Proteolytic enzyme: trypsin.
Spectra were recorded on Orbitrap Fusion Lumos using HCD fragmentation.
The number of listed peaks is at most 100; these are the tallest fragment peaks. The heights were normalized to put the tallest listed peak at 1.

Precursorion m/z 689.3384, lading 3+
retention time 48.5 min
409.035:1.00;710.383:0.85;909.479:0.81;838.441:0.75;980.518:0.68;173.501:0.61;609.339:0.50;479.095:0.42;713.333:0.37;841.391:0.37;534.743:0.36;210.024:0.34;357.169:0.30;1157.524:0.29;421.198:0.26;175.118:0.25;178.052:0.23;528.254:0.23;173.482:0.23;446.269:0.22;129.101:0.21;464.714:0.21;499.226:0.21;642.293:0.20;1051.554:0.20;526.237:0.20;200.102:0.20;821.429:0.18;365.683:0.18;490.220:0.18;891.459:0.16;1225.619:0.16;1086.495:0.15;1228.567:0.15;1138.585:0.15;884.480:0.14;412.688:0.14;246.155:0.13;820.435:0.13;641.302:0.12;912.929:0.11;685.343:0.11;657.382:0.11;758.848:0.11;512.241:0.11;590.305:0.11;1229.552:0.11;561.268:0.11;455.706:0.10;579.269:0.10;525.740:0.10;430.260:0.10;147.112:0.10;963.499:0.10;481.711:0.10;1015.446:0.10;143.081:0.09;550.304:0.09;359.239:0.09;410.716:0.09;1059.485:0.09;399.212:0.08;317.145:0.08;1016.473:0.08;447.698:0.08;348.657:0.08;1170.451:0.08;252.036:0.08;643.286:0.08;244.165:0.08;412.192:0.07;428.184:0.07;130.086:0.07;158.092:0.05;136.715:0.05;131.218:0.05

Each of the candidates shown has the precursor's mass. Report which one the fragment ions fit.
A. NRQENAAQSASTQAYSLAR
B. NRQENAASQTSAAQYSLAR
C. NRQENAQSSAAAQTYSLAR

Option: C; peptide: NRQENAQSSAAAQTYSLAR.

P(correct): 0.99
Peaks accounted for: 143.081 -> int AA, 158.092 -> y1-NH3, 175.118 -> y1, 200.102 -> int AQ, 246.155 -> y2, 317.145 -> int SSAA, 348.657 -> b6-NH3++, 357.169 -> b6++, 359.239 -> y3, 399.212 -> b3, 410.716 -> y7-H2O++, 412.192 -> b7-H2O++, 412.688 -> b7-NH3++, 421.198 -> b7++, 446.269 -> y4, 455.706 -> b8-H2O++, 464.714 -> b8++, 499.226 -> b9-H2O++, 528.254 -> b4, 534.743 -> b10-H2O++, 579.269 -> b11++, 609.339 -> y5, 642.293 -> b5, 710.383 -> y6, 713.333 -> b6, 820.435 -> y7-H2O, 838.441 -> y7, 841.391 -> b7, 891.459 -> y8-H2O, 909.479 -> y8, 963.499 -> y9-NH3, 980.518 -> y9, 1015.446 -> b9, 1051.554 -> y10, 1086.495 -> b10, 1138.585 -> y11, 1157.524 -> b11, 1225.619 -> y12, 1228.567 -> b12